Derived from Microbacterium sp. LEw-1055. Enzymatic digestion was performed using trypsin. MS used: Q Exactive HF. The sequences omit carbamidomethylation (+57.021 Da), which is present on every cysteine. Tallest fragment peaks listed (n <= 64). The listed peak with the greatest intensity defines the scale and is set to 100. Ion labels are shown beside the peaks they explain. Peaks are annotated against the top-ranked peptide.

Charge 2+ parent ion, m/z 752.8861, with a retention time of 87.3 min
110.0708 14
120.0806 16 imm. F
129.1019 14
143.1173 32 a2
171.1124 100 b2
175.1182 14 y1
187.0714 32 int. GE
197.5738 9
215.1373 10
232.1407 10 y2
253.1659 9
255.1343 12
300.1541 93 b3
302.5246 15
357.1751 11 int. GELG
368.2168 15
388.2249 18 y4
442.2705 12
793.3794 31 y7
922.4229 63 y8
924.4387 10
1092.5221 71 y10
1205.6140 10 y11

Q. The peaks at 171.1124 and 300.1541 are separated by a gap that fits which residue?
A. Between the peaks lies a gap of 129.0417, matching glutamate (E), for which the residue mass is 129.0426.

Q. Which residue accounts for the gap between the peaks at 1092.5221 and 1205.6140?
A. The interval measures 113.0919 and matches leucine or isoleucine (L/I), residue mass 113.0841.

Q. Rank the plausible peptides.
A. LGELGIEFEEGVGR
Posterior probability: 99%

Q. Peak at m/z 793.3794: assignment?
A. You are looking at y7 at m/z 793.3794, which corresponds to the last 7 residues (FEEGVGR), charge 1+.

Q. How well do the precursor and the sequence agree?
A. Theoretical m/z 752.8857; mass error +0.5 ppm.

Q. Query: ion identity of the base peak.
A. The peak at m/z 171.1124 is assigned to b2, which represents the first 2 residues (LG), charge 1+.

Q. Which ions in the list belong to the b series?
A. b2 and b3.